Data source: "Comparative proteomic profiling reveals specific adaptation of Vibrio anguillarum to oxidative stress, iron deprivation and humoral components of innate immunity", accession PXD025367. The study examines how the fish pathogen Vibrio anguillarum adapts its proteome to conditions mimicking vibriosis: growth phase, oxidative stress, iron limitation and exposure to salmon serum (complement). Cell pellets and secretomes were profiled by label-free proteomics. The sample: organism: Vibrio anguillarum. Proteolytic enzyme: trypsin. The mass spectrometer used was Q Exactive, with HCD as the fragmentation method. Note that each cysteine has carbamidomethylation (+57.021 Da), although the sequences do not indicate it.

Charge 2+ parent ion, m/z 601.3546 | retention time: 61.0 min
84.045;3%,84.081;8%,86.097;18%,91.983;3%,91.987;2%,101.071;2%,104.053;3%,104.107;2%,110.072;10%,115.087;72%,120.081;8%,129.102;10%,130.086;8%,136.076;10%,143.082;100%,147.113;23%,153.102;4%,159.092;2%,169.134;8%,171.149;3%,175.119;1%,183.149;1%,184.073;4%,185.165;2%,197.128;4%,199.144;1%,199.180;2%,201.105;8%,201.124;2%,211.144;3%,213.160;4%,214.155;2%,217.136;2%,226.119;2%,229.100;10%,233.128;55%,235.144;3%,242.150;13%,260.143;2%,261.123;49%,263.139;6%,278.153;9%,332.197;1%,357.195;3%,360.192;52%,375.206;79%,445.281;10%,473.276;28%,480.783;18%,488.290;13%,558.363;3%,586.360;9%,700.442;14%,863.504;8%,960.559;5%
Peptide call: (+43.01)-VVPYVIIPMK
Match confidence: 0.90
Mods: carbamylation on the N-terminus; Molecular formula: C58H96N12O13S; Calculated mass: 1200.6941 Da; Mass error: +0.5 ppm; Bond coverage: 8 of 9; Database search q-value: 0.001; Neutral mass: 1200.695 Da
Explained peaks: imm K-NH3 = 84.081; imm L/I = 86.097; imm M = 104.053; a1+ = 115.087; y1-H2O+ = 129.102; y1-NH3+ = 130.086; imm Y = 136.076; b1+ = 143.082; y1+ = 147.113; int. VP-CO = 169.134; int. IP-CO = 183.149; int. VI-CO = 185.165; int. VP = 197.128; int. PM-CO = 201.105; int. IP = 211.144; int. VI = 213.160; a2+ = 214.155; int. PM = 229.100; int. YV-CO = 235.144; b2+ = 242.150; y2-H2O+ = 260.143; y2-NH3+ = 261.123; int. YV = 263.139; y2+ = 278.153; y3-H2O+ = 357.195; int. VPY = 360.192; y3+ = 375.206; int. PYVI = 473.276; y8++ = 480.783; y4+ = 488.290; int. PYVII = 586.360; y6+ = 700.442; y7+ = 863.504; y8+ = 960.559